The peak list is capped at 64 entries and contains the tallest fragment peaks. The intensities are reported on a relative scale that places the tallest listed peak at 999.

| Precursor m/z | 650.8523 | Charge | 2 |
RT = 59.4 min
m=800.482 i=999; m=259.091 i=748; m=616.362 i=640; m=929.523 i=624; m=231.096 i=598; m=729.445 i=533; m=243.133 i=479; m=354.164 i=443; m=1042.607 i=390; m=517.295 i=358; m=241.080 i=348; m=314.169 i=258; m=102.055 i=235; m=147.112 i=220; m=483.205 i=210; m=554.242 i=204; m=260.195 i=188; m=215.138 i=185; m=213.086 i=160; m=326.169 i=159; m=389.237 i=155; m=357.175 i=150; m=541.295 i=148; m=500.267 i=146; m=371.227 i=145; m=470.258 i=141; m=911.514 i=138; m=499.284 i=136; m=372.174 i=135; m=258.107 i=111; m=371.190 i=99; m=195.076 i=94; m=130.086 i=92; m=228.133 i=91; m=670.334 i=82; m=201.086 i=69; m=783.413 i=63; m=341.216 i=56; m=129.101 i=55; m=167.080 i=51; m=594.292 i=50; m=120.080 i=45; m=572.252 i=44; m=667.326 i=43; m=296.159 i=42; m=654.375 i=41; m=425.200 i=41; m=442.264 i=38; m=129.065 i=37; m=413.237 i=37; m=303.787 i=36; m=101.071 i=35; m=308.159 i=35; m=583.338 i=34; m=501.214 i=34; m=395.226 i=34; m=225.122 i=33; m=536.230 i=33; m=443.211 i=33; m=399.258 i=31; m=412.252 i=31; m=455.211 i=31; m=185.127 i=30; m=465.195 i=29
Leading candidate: EELEALVQEIK
Confidence: 99%
Mods: none
Calculated mass: 1299.6922 Da
Share of listed intensity explained: 88%
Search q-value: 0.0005
From protein: Proteasome subunit alpha type (LOC116305451, A0A6P8IZM9)
Order not fixed by the main ion series: none
Labelled peaks: 101.07 is immonium Q, 102.06 is a1, 129.10 is y1-18, 130.09 is y1-17, 147.11 is y1, 185.13 is int. AL, 201.09 is int. EA, 215.14 is int. EL-28, 225.12 is int. EL-18, 228.13 is int. VQ, 231.10 is a2, 241.08 is b2-18, 243.13 is int. EL, 258.11 is int. QE, 259.09 is b2, 260.20 is y2, 296.16 is int. LEA-18, 314.17 is int. LEA, 341.22 is int. LVQ, 354.16 is b3-18, 357.18 is int. VQE, 371.19 is int. QEI, 371.23 is y3-18, 372.17 is b3, 389.24 is y3, 412.25 is int. ALVQ, 413.24 is int. EALV, 443.21 is int. ELEA, 470.26 is int. LVQE, 483.21 is b4-18, 499.28 is y4-18, 500.27 is y4-17, 501.21 is b4, 517.30 is y4, 554.24 is b5-18, 572.25 is b5, 616.36 is y5, 667.33 is b6-18, 729.45 is y6, 800.48 is y7, 911.51 is y8-18, 929.52 is y8, 1042.61 is y9

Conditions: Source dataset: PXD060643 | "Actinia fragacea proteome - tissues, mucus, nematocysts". Source species: Actinia fragacea. The sample: extract: SDT buffer protein extract, trypsin digest. The peptides result from digestion with trypsin. Acquired on Q Exactive HF with HCD.